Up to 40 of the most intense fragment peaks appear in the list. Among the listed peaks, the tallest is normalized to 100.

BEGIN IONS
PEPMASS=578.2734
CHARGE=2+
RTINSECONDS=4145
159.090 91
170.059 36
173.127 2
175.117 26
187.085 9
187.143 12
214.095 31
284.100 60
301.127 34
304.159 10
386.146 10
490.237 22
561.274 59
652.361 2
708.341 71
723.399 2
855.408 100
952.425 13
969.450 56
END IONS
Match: WNFFAWER
Match probability: 0.99
Not ruled out: none close
Precursor neutral mass: 1154.532 Da
Matched peaks: 855.41 is y(6), 159.09 is imm W, 708.34 is y(5), 284.10 is b(2)-NH3, 561.27 is y(4), 969.45 is y(7), 301.13 is b(2), 175.12 is y(1), 490.24 is y(3), 952.43 is y(7)-NH3, 304.16 is y(2)

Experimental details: Sample from Homo sapiens. Conditions of this sample: extract: SP3 protein extraction, tryptic peptides. Enzyme used for proteolysis: trypsin. Data were collected on Q Exactive.